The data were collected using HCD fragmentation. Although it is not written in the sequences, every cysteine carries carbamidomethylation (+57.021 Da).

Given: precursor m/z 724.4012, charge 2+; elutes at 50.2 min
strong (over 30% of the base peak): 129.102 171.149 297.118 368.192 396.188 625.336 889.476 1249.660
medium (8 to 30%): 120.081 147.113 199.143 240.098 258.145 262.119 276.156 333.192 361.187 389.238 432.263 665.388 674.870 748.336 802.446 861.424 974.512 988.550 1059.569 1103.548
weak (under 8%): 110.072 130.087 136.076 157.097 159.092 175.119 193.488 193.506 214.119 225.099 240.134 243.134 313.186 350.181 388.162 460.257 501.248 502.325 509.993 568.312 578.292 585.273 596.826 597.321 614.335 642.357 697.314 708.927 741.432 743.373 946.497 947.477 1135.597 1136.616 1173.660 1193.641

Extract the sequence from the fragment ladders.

For precursor m/z 724.4012 and charge 2+: neutral mass 1446.788 Da.

y-ion ladder, read starting at the C-terminus, from H2O plus a proton (19.018):
y1 147.113: +128.095 = K
y2 276.156: +129.043 = E
y3 389.238: +113.082 = L/I
y4 502.325: +113.087 = L/I
y5 665.388: +163.063 = Y
y6 802.446: +137.058 = H
y7 889.476: +87.030 = S
y8 988.550: +99.074 = V
y? 1249.660: +261.110 = perhaps F + N (order unknown)
Remaining mass between the last y ion and MH+: 198.14 = possibly V + V

In the b series, reading runs from the N-terminus and begins at a proton (1.007):
b2 199.143: +198.136 = possibly V + V
b? 313.186: +114.043 = possibly N, or G + G
b? 460.257: +147.071 = F
b? 946.497: +486.240 = residues left unassigned
b? 1059.569: +113.072 = L/I
From the last b ion to the whole peptide (MH+, less water): 370.22 = residues left unassigned

Reading, N- to C-terminus: [198.136][114.043]FVSHYLLEK (unresolved stretches are given as masses). Mass does not tell L from I, so L stands for either.

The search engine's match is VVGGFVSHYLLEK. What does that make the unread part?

Gap 198.136 -> VV (198.137)
Gap 114.043 -> GG (114.043)
Peptide mass: 1446.787 Da (calculated).

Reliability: 99%
Peak assignments: 147.113 is y1 | 276.156 is y2 | 389.238 is y3 | 502.325 is y4 | 665.388 is y5 | 802.446 is y6 | 889.476 is y7 | 988.550 is y8 | 1135.597 is y9 | 568.312 is y9++ | 596.826 is y10++ | 1249.660 is y11 | 625.336 is y11++ | 674.870 is y12++ | 199.143 is b2 | 313.186 is b4 | 460.257 is b5 | 946.497 is b9 | 1059.569 is b10 | 129.102 is y1-H2O | 130.087 is y1-NH3 | 258.145 is y2-H2O | 171.149 is a2 | 432.263 is a5 | 157.097 is int. VG | 214.119 is int. VGG | 225.099 is int. SH | 243.134 is int. LE | 262.119 is int. GGF | 361.187 is int. VGGF | 388.162 is int. SHY | 501.248 is int. SHYL | 110.072 is Imm-H | 120.081 is Imm-F | 136.076 is Imm-Y